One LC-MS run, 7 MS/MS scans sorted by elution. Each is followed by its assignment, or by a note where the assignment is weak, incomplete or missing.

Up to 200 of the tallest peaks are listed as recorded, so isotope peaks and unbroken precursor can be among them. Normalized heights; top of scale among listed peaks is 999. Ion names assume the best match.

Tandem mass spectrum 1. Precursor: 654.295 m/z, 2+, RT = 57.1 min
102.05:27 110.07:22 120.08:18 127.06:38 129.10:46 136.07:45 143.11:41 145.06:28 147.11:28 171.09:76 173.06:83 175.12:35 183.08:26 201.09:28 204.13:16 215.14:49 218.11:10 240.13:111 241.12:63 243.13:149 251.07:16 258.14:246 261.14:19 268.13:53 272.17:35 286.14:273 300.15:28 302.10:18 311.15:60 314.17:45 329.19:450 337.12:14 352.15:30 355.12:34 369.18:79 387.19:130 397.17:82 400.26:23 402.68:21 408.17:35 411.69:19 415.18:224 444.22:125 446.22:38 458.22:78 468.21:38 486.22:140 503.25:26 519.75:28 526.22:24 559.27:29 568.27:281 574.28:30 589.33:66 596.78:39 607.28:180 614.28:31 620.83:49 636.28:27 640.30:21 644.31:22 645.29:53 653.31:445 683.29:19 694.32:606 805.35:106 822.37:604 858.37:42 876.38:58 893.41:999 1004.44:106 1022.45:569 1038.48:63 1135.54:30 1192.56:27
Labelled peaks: imm E (102.05); imm Y (136.07); y1 (175.12); int(LE-CO) (215.14); int(LE) (243.13); a3 (258.14); b3-H2O (268.13); y2 (272.17); b3 (286.14); int(GLE) (300.15); int(LEA) (314.17); y3 (329.19); a4 (387.19); b4-H2O (397.17); y7-H2O++ (402.68); y7++ (411.69); b4 (415.18); y4 (444.22); a5 (458.22); b5-H2O (468.21); b5 (486.22); y10-H2O++ (559.27); y10++ (568.27); y11++ (596.78); y5 (607.28); b6 (614.28); precursor-H2O++ (645.29); b7-H2O (683.29); y6 (694.32); y7-NH3 (805.35); y7 (822.37); y8-NH3 (876.38); y8 (893.41); y9-H2O (1004.44); y9 (1022.45); y10 (1135.54); y11 (1192.56)
Interpretation: N[Deamidated]GLEAQSYDGPR [confident, 99%]
Elemental formula: C54H82N16O22; Backbone bonds with an ion: 11 of 11; Species: Heligmosomoides polygyrus; Order not fixed by the main ion series: none

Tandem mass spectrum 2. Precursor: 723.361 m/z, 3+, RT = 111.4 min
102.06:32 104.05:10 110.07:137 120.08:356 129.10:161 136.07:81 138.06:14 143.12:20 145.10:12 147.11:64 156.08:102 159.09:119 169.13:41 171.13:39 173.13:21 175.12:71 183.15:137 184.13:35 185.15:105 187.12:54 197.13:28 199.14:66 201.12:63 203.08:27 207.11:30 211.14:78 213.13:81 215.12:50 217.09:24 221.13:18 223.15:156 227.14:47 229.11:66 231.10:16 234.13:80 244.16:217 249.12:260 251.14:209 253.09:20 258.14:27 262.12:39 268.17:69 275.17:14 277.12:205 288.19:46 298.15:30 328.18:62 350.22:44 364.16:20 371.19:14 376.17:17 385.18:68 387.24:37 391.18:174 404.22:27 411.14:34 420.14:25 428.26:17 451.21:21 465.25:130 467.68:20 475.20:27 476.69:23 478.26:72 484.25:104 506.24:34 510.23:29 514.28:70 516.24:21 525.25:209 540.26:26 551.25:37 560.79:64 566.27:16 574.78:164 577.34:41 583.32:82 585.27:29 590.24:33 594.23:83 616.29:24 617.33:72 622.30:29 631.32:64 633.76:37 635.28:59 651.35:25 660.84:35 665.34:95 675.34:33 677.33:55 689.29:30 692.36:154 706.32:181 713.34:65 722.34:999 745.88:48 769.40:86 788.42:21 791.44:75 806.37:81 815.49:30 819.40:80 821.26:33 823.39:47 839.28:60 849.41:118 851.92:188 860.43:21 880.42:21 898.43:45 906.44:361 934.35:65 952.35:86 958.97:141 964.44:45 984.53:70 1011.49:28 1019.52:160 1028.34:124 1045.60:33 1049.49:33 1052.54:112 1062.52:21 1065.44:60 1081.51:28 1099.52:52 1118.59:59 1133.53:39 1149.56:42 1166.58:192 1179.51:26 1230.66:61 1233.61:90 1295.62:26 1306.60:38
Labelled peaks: imm E (102.06); imm M (104.05); imm H (110.07); a2 (223.15); b3 (350.22); b4 (465.25); y4 (506.24); b9-H2O++ (516.24); b9++ (525.25); b10-NH3++ (566.27); b10++ (574.78); b11++ (631.32); y5 (635.28); b6 (677.33); y6-NH3 (689.29); y6 (706.32); y13++ (745.88); b7 (806.37); y7 (819.40); y15++ (851.92); y8 (906.44); y17++ (958.97); y9 (1019.52); b9 (1049.49); y10 (1118.59); y11 (1233.61)
Interpretation: HIVDPDEKDVISIAEAMER with an M+1 precursor [confident, 99%]
Elemental formula: C92H151N25O33S; Backbone bonds with an ion: 13 of 18; Order not fixed by the main ion series: H1-I2, P5-D6, A16-R19

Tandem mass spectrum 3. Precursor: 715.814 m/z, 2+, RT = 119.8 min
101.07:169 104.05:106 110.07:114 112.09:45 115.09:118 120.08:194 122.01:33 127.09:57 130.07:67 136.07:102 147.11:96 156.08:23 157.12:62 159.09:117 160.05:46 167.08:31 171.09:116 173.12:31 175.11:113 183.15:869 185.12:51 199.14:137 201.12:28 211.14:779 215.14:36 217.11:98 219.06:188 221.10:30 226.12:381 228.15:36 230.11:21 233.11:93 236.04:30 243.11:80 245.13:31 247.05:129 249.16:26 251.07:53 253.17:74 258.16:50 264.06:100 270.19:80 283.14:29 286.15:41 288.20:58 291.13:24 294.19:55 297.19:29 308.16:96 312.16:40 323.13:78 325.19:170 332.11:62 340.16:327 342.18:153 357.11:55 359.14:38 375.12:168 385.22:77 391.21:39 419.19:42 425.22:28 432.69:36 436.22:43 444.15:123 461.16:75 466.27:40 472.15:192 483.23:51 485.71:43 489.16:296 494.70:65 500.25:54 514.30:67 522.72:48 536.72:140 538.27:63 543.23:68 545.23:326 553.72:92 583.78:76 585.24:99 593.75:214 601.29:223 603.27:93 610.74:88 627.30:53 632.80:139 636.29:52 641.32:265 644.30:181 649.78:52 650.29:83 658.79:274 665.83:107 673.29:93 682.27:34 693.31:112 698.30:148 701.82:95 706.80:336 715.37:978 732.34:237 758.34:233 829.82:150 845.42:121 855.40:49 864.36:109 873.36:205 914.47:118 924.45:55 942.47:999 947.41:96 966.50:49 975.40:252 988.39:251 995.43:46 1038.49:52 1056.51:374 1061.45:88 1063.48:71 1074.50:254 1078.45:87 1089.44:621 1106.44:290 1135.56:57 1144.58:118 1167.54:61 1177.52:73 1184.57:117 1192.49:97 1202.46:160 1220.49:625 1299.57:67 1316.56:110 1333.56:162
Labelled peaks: imm Q (101.07); imm M (104.05); imm R-NH3 (112.09); a1 (122.01); a2 (219.06); y2-H2O (270.19); y2 (288.20); int(NPL) (325.19); int(PQN) (340.16); int(PLM) (342.18); b3-H2O (357.11); b3 (375.12); y3 (385.22); a4 (461.16); b4 (489.16); y4 (500.25); y10-H2O++ (583.78); y5 (601.29); y11-NH3++ (632.80); y11++ (641.32); b6-NH3 (682.27); precursor-H2O++ (706.80); y6 (732.34); y7 (845.42); y8-H2O (924.45); y8 (942.47); y9 (1056.51); y10-NH3 (1167.54); y10 (1184.57)
Interpretation: C[Methylthio]PQNPLMTDD[Dehydrated]LR [possible, 40%] / C[Methylthio]PQNPLMTDD[Dehydrated]IR [possible, 40%]
These differ only by I and L, which have the same mass.

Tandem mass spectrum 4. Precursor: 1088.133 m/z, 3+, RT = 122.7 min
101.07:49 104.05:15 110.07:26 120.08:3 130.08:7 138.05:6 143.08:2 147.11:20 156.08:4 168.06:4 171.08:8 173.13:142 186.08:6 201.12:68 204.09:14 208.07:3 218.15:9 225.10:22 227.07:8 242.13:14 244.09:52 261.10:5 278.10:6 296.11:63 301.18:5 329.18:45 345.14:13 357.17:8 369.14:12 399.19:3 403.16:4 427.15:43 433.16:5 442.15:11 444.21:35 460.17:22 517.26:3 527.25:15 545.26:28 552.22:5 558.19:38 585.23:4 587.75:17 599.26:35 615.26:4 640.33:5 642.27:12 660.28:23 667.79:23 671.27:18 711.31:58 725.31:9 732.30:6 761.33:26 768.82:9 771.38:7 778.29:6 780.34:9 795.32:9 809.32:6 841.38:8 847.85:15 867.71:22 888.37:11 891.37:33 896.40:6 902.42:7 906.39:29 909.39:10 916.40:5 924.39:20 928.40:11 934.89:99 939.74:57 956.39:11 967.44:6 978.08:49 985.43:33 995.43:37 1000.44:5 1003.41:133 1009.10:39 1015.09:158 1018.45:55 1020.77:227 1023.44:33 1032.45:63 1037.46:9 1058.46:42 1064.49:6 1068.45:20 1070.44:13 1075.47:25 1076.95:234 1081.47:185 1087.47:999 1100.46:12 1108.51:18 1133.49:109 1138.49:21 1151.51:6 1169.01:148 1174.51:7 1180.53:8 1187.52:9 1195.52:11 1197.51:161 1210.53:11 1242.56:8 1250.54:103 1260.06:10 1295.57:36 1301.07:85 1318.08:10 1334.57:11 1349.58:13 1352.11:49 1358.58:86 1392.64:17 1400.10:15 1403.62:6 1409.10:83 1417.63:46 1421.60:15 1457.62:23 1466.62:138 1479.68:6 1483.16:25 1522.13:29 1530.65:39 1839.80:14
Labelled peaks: imm Q (101.07); imm M (104.05); imm H (110.07); imm F (120.08); y1 (147.11); a2 (173.13); b2 (201.12); int(HS) (225.10); int(QD) (244.09); y2-H2O (278.10); y2 (296.11); b3 (329.18); int(QDT) (345.14); y3 (427.15); int(DTDT) (433.16); b4 (444.21); int(QDTD) (460.17); a5 (517.26); b5-H2O (527.25); b5 (545.26); y4 (558.19); y11++ (599.26); b6-H2O (642.27); b6 (660.28); y12++ (667.79); y5 (671.27); y13++ (711.31); b7 (761.33); y14++ (768.82); y7 (841.38); y16++ (847.85); y17++ (891.37); a8 (896.40); b8-H2O (906.39); b8 (924.39); y18++ (934.89); a9 (967.44); y27+++ (978.08); y9 (985.43); b9 (995.43); y19++ (1003.41); y28+++ (1020.77); b19-H2O++ (1023.44); b19++ (1032.45); y29+++ (1058.46); y20++ (1076.95); precursor-H2O+++ (1081.47); precursor+++ (1087.47); y10 (1100.46); b10 (1108.51); y21++ (1133.49); b21++ (1138.49); y22++ (1169.01); y11 (1197.51); y23++ (1250.54); b24++ (1260.06); b25++ (1295.57); y24++ (1301.07); y12 (1334.57); y25-H2O++ (1349.58); b26++ (1352.11); y25++ (1358.58); b12 (1392.64); y26-H2O++ (1400.10); y26++ (1409.10); b27++ (1417.63); y13 (1421.60); y27-H2O++ (1457.62); y27++ (1466.62); b13 (1479.68); b28++ (1483.16); y28-NH3++ (1522.13); y28++ (1530.65); b17 (1839.80)
Interpretation: SLQDTDTYAIFHSSGTDSHPDGSVALMMC[Methylthio]K with an M+2 precursor [probable, 90%]
Elemental formula: C136H210N36O49S4; Backbone bonds with an ion: 27 of 29; Species: Heligmosomoides polygyrus; Order not fixed by the main ion series: G15-T16, G22-S23

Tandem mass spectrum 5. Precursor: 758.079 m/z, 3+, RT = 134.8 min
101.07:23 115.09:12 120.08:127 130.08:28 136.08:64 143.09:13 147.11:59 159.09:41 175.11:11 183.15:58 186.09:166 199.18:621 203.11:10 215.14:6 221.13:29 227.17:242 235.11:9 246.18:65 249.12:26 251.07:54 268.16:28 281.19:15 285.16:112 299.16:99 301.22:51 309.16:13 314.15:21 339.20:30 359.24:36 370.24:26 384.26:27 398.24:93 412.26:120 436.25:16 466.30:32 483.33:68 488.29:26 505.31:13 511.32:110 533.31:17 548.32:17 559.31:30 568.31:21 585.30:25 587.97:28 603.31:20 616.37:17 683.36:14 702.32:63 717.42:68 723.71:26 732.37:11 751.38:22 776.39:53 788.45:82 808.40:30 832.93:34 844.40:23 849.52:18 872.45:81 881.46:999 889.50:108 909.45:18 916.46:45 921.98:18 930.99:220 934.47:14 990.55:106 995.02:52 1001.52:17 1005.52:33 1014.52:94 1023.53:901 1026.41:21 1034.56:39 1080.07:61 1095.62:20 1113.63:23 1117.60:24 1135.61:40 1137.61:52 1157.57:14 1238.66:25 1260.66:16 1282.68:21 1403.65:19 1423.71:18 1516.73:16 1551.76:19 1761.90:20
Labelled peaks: none made
Interpretation: unknown

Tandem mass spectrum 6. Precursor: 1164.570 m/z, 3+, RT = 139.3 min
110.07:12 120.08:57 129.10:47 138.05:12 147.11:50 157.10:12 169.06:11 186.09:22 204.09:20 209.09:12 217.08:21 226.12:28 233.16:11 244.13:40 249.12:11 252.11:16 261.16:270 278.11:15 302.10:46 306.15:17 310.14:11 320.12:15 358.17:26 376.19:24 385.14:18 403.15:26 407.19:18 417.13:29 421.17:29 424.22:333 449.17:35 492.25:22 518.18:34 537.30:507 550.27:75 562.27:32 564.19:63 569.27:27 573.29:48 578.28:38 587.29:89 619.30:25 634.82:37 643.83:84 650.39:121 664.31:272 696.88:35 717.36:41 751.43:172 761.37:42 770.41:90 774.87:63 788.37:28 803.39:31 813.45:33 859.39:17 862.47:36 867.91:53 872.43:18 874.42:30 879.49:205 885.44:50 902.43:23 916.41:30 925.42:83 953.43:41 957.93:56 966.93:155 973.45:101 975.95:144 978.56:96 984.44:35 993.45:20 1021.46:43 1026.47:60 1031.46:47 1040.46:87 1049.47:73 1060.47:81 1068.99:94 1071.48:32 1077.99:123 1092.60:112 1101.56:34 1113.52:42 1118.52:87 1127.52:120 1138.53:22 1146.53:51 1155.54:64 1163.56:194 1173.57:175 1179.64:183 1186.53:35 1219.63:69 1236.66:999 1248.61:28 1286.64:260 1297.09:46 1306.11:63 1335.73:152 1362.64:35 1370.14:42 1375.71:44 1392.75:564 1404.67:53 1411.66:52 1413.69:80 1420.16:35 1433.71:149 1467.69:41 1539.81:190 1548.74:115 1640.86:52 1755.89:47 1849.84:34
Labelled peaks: imm H (110.07); imm F (120.08); y1-H2O (129.10); y1 (147.11); int(GV) (157.10); b2-NH3 (169.06); b2 (186.09); int(DT) (217.08); y2-NH3 (244.13); int(TF) (249.12); int(HN) (252.11); y2 (261.16); int(YN) (278.11); int(DGE) (302.10); int(TFG) (306.15); int(PPD) (310.14); int(FDG) (320.12); int(LFD) (376.19); y3-NH3 (407.19); int(DGED) (417.13); int(DTFG) (421.17); y3 (424.22); int(FDGE) (449.17); y4 (537.30); b6 (550.27); b12-H2O++ (578.28); b12++ (587.29); b13-H2O++ (634.82); b13++ (643.83); y5 (650.39); b7 (664.31); y13++ (696.88); b14++ (717.36); y6 (751.43); b8 (761.37); y14++ (770.41); b15++ (774.87); b16++ (803.39); b17-NH3++ (859.39); y7-NH3 (862.47); b17++ (867.91); y7 (879.49); b18-H2O++ (916.41); b18++ (925.42); b19-H2O++ (966.93); b10 (973.45); b19++ (975.95); y8 (978.56); b20-H2O++ (1040.46); b20++ (1049.47); b11 (1060.47); b21-H2O++ (1068.99); b21++ (1077.99); y9 (1092.60); b22-H2O++ (1118.52); b22++ (1127.52); b12-H2O (1155.54); b12 (1173.57); y10 (1179.64); y11-NH3 (1219.63); y11 (1236.66); b13 (1286.64); b26-H2O++ (1297.09); b26++ (1306.11); y12 (1335.73); b27++ (1370.14); y13-NH3 (1375.71); y13 (1392.75); y26-H2O++ (1404.67); b28-H2O++ (1411.66); y26++ (1413.69); b14 (1433.71); y14 (1539.81); b15 (1548.74); y15 (1640.86); y16 (1755.89); b18 (1849.84)
Interpretation: GQGGIHNPPDSLLFDGEDTFGVGSNVQTILYNK with an M+2 precursor [confident, 99%]
Elemental formula: C154H233N41O52; Backbone bonds with an ion: 27 of 32; Species: Heligmosomoides polygyrus; Order not fixed by the main ion series: G1-Q2, G3-H6, P9-D10

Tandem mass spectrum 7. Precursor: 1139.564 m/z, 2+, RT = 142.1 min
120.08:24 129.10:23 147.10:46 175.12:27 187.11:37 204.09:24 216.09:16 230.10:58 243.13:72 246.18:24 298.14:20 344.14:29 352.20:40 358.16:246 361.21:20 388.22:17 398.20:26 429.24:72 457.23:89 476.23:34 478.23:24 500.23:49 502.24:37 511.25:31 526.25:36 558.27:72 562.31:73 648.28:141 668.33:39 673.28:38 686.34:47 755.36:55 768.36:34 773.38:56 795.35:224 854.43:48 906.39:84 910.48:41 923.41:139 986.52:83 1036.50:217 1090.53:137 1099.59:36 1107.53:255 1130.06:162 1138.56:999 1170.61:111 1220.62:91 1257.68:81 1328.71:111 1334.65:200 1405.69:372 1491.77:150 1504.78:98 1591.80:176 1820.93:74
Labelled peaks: imm F (120.08); y1-H2O (129.10); int(SV) (187.11); b2 (243.13); y2 (246.18); int(EDV) (344.14); b3 (358.16); y3 (361.21); a4 (429.24); b4 (457.23); y4 (476.23); b5 (558.27); y6 (648.28); b6-H2O (668.33); b6 (686.34); b7-H2O (755.36); b7 (773.38); y7 (795.35); b8-H2O (854.43); y8-NH3 (906.39); y8 (923.41); y9 (1036.50); y10-NH3 (1090.53); y10 (1107.53); precursor-H2O++ (1130.06); b11 (1170.61); y11 (1220.62); y12 (1334.65); y13 (1405.69); y14 (1504.78); y15 (1591.80); y17 (1820.93)
Interpretation: IEDVTQSVANLALQFGDDDVK with an M+1 precursor [confident, 99%]
Elemental formula: C98H157N25O37; Backbone bonds with an ion: 17 of 20; Species: Heligmosomoides polygyrus; Order not fixed by the main ion series: I1-E2, G16-D17, V20-K21

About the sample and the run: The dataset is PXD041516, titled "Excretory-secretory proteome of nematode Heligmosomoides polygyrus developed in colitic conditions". Sampled organism(s): Heligmosomoides polygyrus bakeri. Sample conditions: material: excretory-secretory products; time: L4 stage (6 days post infection). Digestion enzyme: trypsin. Acquisition instrument: LTQ Orbitrap Elite.